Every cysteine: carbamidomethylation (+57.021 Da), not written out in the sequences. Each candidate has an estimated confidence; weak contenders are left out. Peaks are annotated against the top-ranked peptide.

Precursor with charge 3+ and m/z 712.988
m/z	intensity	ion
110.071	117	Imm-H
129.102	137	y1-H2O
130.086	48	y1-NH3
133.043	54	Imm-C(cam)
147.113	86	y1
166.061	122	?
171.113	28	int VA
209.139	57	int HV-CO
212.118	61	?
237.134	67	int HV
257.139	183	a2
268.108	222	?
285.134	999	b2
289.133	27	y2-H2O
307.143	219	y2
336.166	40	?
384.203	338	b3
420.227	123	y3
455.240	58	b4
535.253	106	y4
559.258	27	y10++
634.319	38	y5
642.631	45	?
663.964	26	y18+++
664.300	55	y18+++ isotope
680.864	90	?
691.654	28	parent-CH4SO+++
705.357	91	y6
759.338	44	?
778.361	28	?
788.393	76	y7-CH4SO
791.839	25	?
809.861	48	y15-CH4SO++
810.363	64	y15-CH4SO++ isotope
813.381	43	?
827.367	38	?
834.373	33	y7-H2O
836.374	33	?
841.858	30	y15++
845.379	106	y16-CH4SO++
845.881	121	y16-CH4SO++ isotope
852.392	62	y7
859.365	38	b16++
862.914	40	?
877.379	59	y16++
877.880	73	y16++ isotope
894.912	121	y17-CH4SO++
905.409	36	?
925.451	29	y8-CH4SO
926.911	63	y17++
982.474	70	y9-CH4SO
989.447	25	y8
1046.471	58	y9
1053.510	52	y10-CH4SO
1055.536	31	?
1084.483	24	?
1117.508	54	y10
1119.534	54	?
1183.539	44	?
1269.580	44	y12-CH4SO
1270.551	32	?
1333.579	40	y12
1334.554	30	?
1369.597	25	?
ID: FHVATTM[Oxidation]SEAGHM[Oxidation]AVDLCK (0.99)
Molecular formula: C89H141N25O30S3
Share of listed intensity explained: 79%
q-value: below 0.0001
From protein: Succinate--CoA ligase [ADP-forming] subunit beta (sucC, A0A1P8JJ18)
Protein positions: 359-377
Taxon: Prevotella intermedia
Precursor neutral mass: 2135.942 Da
Order not fixed by the main ion series: T5-M7, S8-E9

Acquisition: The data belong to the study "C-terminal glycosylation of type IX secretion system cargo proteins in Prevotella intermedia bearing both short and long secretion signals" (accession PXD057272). organism=Prevotella intermedia ATCC 25611 = DSM 20706. Experimental condition: strain: ATCC 25611; medium: brain-heart infusion and tryptic soy broth with hemin, vitamin K and cysteine; time: 24 h growth. Protease used: trypsin. Measured on Orbitrap Fusion Lumos.